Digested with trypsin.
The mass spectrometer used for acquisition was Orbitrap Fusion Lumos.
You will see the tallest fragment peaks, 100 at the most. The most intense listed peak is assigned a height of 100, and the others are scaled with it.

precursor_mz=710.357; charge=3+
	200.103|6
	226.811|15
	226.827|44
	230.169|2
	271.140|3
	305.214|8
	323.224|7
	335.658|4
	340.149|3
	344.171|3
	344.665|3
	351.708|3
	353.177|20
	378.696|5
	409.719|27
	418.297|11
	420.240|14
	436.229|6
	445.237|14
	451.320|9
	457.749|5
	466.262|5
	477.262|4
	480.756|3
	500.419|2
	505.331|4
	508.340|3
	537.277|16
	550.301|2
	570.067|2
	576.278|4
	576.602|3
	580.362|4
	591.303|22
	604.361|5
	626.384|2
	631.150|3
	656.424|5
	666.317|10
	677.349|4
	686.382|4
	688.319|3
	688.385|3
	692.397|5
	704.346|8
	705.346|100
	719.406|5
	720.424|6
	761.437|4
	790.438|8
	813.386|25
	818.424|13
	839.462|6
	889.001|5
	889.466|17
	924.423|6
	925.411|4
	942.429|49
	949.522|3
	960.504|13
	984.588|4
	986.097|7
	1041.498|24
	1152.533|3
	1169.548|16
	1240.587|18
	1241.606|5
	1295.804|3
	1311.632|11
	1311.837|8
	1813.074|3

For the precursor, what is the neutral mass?
Subtract 1.00728 from the m/z and multiply the result by 3: 2128.049 Da.

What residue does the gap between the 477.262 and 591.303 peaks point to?
gap=114.041; residue=asparagine (N); residue mass=114.043

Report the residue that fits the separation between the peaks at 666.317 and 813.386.
A difference of 147.069 is observed; it matches phenylalanine (F), residue mass 147.068.

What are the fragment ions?
200.103 internal AQ; 271.140 internal AAQ; 305.214 tag ion; 420.240 b1+; 436.229 y3+; 477.262 b2+; 537.277 y4+; 576.278 y9-H2O++; 591.303 b3+; 666.317 y5+; 677.349 a4+; 688.319 b4-NH3+; 704.346 parent-H2O+++; 705.346 b4+; 790.438 a5+; 813.386 y6+; 818.424 b5+; 889.466 b6+; 924.423 y7-H2O+; 942.429 y7+; 960.504 b7+; 1041.498 y8+; 1152.533 y9-NH3+; 1169.548 y9+; 1240.587 y10+; 1311.632 y11+

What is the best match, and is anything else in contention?
[+304.2071]-N[+0.9840]GNNLAAQVEFETFNR (prob. 0.99)

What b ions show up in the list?
b1, b2, b3, b4, b5, b6 and b7.

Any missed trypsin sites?
No, none.

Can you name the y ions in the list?
y3, y4, y5, y6, y7, y8, y9, y10 and y11.

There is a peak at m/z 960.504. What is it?
Identity of m/z 960.504: b7+ - the first 7 residues (NGNNLAA), charge 1+.